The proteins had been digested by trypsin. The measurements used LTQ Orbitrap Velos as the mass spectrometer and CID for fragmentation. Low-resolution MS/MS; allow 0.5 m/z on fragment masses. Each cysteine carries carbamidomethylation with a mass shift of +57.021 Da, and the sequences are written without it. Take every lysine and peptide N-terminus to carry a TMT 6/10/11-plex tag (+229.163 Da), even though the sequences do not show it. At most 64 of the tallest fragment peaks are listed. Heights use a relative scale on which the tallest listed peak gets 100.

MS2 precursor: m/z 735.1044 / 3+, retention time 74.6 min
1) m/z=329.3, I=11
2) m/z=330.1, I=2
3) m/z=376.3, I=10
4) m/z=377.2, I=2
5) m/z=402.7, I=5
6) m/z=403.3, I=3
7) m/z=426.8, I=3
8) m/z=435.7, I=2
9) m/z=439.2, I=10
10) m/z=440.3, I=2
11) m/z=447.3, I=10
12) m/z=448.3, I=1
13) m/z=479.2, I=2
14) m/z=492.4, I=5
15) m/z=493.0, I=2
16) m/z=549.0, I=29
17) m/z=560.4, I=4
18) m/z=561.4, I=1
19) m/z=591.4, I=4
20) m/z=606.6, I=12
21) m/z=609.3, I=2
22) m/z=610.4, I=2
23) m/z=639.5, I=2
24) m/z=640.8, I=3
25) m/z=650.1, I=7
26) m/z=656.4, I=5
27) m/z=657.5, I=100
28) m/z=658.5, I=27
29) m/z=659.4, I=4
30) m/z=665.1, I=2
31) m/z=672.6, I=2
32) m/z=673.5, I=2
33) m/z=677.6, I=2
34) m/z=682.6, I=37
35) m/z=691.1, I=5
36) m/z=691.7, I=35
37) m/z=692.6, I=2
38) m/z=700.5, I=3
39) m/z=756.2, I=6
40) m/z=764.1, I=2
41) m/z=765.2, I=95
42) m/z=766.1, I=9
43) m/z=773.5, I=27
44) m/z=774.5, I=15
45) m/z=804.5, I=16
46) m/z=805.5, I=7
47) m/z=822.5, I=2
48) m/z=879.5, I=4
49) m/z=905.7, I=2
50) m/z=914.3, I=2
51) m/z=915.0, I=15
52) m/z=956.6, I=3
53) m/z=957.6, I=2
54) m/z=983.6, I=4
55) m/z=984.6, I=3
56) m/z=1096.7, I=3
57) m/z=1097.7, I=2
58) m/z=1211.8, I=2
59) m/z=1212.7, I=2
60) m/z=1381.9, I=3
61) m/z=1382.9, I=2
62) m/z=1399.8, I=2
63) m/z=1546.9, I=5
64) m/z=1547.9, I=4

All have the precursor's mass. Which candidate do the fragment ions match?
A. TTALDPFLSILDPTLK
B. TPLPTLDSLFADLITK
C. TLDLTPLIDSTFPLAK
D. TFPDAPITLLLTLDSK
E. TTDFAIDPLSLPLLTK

TLDLTPLIDSTFPLAK, listed as C. The b and y ions that match come to 1 for A, 1 for B, 18 for C, 4 for D and 2 for E.

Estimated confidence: secure, 99%
Annotation: [(329.3, "y4²⁺"), (376.3, "y1"), (377.2, "y1 13C"), (402.7, "y5²⁺"), (447.3, "y2"), (448.3, "y2 13C"), (549.0, "b8²⁺"), (560.4, "y3"), (561.4, "y3 13C"), (606.6, "b9²⁺"), (640.8, "b10-H2O²⁺"), (650.1, "b10²⁺"), (657.5, "y4"), (658.5, "y4 13C"), (691.7, "b11-H2O²⁺"), (700.5, "b11²⁺"), (765.2, "b12-H2O²⁺"), (773.5, "b5"), (774.5, "b5 13C"), (804.5, "y5"), (805.5, "y5 13C"), (822.5, "b13²⁺"), (915.0, "b15²⁺"), (983.6, "b7"), (984.6, "b7 13C"), (1096.7, "b8"), (1097.7, "b8 13C"), (1211.8, "b9"), (1212.7, "b9 13C"), (1381.9, "b11-H2O"), (1382.9, "b11-H2O 13C"), (1399.8, "b11"), (1546.9, "b12"), (1547.9, "b12 13C")]